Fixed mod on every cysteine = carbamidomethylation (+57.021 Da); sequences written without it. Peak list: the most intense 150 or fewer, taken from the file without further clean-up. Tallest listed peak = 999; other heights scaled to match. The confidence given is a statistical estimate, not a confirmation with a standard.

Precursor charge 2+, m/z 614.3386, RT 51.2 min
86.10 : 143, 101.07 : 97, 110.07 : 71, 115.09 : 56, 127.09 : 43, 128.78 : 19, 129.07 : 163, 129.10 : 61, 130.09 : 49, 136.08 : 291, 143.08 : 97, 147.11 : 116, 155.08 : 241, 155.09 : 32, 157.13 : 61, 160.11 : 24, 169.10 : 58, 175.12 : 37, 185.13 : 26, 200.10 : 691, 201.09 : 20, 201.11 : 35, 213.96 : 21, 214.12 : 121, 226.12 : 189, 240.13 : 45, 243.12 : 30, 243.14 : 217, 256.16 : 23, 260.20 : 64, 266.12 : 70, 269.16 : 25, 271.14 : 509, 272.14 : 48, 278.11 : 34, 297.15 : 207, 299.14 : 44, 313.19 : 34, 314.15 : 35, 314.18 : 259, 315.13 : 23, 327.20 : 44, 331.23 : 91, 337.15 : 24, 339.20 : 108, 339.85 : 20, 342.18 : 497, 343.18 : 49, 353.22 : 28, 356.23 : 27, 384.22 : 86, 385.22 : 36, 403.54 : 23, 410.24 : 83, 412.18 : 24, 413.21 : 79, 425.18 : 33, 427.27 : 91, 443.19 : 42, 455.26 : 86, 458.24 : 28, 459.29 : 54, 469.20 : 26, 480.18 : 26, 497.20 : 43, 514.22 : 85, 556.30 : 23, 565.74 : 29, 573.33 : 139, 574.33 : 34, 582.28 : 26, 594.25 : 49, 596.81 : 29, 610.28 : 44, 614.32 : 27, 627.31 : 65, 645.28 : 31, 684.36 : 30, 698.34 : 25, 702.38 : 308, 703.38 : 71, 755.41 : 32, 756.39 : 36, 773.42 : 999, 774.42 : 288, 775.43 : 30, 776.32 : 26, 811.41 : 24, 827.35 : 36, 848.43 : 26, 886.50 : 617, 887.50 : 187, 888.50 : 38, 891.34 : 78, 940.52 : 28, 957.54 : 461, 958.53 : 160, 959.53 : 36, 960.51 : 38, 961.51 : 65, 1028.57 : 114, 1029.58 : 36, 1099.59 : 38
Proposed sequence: GAAAAIAENQALK
Confidence in the match: 99%
Modifications: none
Bonds covered: 11 of 12
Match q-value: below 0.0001
Protein match: Alanine dehydrogenase (BATR1942_13785, A0ABM5M0W5)
Order not fixed by the main ion series: G1-A2
Fragment matches:
* 86.10 = imm. L/I
* 101.07 = a2
* 115.09 = int. AA-CO
* 129.07 = b2
* 129.10 = y1-H2O
* 130.09 = y1-NH3
* 143.08 = int. AA
* 147.11 = y1
* 157.13 = int. AI-CO
* 185.13 = int. AI
* 200.10 = b3
* 201.09 = int. AE
* 201.11 = b3 13C
* 214.12 = int. AAA
* 243.14 = a4
* 256.16 = int. AAI
* 260.20 = y2
* 271.14 = b4
* 272.14 = b4 13C
* 313.19 = int. QAL
* 314.15 = int. NQA
* 314.18 = a5
* 315.13 = int. AEN
* 327.20 = int. AAAI
* 331.23 = y3
* 342.18 = b5
* 343.18 = b5 13C
* 427.27 = a6
* 443.19 = int. AENQ
* 455.26 = b6
* 459.29 = y4
* 573.33 = y5
* 684.36 = y6-H2O
* 702.38 = y6
* 703.38 = y6 13C
* 755.41 = y7-H2O
* 756.39 = y7-NH3
* 773.42 = y7
* 774.42 = y7 13C
* 886.50 = y8
* 887.50 = y8 13C
* 888.50 = y8 13C2
* 957.54 = y9
* 958.53 = y9 13C
* 1028.57 = y10
* 1029.58 = y10 13C

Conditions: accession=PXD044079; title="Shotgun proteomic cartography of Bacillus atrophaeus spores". The sample was taken from Bacillus atrophaeus ATCC 9372. Conditions of this sample: strain: ATCC 9372; material: spores; extract: SDS-PAGE single band, trypsin digest. enzyme=trypsin. Measurements were performed with Q Exactive HF as the instrument.